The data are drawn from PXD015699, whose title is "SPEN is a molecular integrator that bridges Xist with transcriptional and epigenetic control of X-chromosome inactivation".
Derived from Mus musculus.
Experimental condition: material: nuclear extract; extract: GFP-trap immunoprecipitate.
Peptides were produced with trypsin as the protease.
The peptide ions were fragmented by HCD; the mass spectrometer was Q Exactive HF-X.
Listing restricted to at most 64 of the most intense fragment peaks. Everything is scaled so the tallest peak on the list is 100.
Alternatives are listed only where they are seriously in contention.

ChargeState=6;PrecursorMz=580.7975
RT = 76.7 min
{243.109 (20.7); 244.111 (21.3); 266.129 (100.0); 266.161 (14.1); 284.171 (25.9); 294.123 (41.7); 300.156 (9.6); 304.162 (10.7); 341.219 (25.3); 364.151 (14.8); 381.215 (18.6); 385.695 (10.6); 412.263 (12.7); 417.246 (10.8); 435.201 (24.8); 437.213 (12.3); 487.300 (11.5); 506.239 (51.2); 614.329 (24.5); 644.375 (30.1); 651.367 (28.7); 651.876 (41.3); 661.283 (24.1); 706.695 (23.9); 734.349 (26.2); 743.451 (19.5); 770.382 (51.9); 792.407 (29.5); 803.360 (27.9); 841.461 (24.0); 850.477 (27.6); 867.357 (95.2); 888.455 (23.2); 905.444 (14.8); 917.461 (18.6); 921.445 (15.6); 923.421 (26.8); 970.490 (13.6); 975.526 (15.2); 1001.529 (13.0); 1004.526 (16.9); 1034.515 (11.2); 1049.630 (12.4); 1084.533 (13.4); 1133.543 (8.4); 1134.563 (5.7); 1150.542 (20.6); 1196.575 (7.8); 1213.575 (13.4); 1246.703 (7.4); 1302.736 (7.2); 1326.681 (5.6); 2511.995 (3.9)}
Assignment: NLIDEGHAATQLVNQLHDAIIENENLSDKHK
Certainty: fairly confident, 90%
Calculated monoisotopic mass: 3478.7441 Da
Intensity explained: 21%
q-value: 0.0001
Source protein: Replication factor C subunit 4 (Rfc4, Q99J62)
Fragment annotation: 266.161 -> y2-H2O, 284.171 -> y2, 341.219 -> b3, 412.263 -> y3, 614.329 -> y5, 706.695 -> y18+++, 841.461 -> y7, 921.445 -> b9, 970.490 -> y8, 1084.533 -> y9, 1133.543 -> b11-NH3, 1150.542 -> b11, 1196.575 -> y10-NH3, 1213.575 -> y10, 1326.681 -> y11